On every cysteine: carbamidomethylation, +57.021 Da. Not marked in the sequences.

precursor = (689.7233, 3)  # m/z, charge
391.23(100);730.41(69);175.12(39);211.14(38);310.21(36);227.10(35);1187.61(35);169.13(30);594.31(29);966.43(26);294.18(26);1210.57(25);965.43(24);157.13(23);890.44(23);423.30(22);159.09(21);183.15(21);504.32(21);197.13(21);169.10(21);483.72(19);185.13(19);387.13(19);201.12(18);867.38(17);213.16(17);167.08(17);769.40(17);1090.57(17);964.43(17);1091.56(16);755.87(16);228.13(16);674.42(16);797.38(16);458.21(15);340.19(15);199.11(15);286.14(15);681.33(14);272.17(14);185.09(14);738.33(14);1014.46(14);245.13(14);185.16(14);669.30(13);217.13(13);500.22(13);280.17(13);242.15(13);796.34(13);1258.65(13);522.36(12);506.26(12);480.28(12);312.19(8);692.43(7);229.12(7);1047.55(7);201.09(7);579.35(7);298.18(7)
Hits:
* VSTPLVIVAPSLCPEIPFK | high, 90%
Calculated monoisotopic mass: 2066.1486 Da
Error: -0.2 ppm
Explained intensity: 43%
Bond coverage: 8 of 18
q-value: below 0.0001
Protein's organism: Ruegeria pomeroyi
Interpreted peaks: 169.10 -> b2-H2O; 280.17 -> int PSL-H2O; 286.14 -> int STP; 294.18 -> y2; 298.18 -> int PSL; 310.21 -> int PLV; 312.19 -> int TPL; 340.19 -> int PEI; 387.13 -> int CPE; 391.23 -> y3; 423.30 -> int PLVI; 458.21 -> int PSLC; 480.28 -> b5-H2O; 500.22 -> int LCPE; 504.32 -> y4; 522.36 -> int PLVIV; 579.35 -> b6-H2O; 594.31 -> y10++; 692.43 -> b7-H2O; 730.41 -> y6; 890.44 -> y7; 1090.57 -> y9; 1187.61 -> y10; 1258.65 -> y11

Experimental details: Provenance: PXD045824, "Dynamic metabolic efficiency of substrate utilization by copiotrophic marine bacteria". The study's record names Alteromonas macleodii and Ruegeria pomeroyi DSS-3. Experimental condition: strain: DSS-3; material: cells; medium: acetate. Enzymatic digestion was performed using trypsin. These spectra were measured on Orbitrap Fusion.